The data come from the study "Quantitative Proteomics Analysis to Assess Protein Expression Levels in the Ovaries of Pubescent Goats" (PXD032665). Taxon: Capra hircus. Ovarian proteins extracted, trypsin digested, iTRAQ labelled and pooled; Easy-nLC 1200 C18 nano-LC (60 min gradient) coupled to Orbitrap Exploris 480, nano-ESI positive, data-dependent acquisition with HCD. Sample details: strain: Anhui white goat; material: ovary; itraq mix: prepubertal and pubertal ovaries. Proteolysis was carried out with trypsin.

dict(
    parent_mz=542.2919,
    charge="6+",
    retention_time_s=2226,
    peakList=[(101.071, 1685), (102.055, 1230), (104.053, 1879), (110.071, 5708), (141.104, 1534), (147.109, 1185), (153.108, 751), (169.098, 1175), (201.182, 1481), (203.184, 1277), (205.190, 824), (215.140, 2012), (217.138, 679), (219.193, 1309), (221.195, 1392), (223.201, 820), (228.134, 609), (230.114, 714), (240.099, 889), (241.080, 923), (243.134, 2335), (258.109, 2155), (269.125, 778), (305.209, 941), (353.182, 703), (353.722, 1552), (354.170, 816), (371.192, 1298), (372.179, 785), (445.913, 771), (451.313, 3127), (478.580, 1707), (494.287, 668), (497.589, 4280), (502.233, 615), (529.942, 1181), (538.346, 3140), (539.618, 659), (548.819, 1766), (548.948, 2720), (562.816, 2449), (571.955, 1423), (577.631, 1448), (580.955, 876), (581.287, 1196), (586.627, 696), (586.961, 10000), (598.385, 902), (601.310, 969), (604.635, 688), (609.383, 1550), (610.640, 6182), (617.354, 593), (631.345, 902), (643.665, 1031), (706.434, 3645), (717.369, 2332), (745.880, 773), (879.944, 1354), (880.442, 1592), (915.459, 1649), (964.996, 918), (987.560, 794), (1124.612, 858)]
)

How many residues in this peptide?
26 residues long.

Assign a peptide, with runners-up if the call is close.
  (itraq8)-GRPAPGFHHGDGPGNAVQEIMIPASK(itraq8) 0.99

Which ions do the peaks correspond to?
451.313: y1, 538.346: y2, 609.383: y3, 706.434: y4, 353.722: y4²⁺, 987.560: b7, 494.287: b7²⁺, 1124.612: b8, 562.816: b8²⁺, 631.345: b9²⁺, 717.369: b11²⁺, 478.580: b11³⁺, 745.880: b12²⁺, 497.589: b12³⁺, 529.942: b13³⁺, 548.948: b14³⁺, 879.944: b15²⁺, 586.961: b15³⁺, 915.459: b16²⁺, 610.640: b16³⁺, 964.996: b17²⁺, 643.665: b17³⁺, 169.098: int. PA, 215.140: int. EI-CO, 228.134: int. VQ, 230.114: int. QE-CO, 240.099: int. QE-H2O, 243.134: int. EI, 258.109: int. QE, 269.125: int. PGN, 353.182: int. QEI-H2O, 371.192: int. QEI, 502.233: int. QEIM, 101.071: imm(Q), 102.055: imm(E), 104.053: imm(M), 110.071: imm(H), 305.209: cleaved tag, 880.442: b15²⁺ isotope

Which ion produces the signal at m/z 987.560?
m/z 987.560 represents b7, namely the first 7 residues (GRPAPGF), charge 1+.

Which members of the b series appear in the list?
b7, b8, b9, b11, b12, b13, b14, b15, b16 and b17.

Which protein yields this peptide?
Far upstream element-binding protein 1 (FUBP1, A0A452EGN5), residues 192 to 217; number of other genes with the same peptide: 2.

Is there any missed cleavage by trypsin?
No site was missed.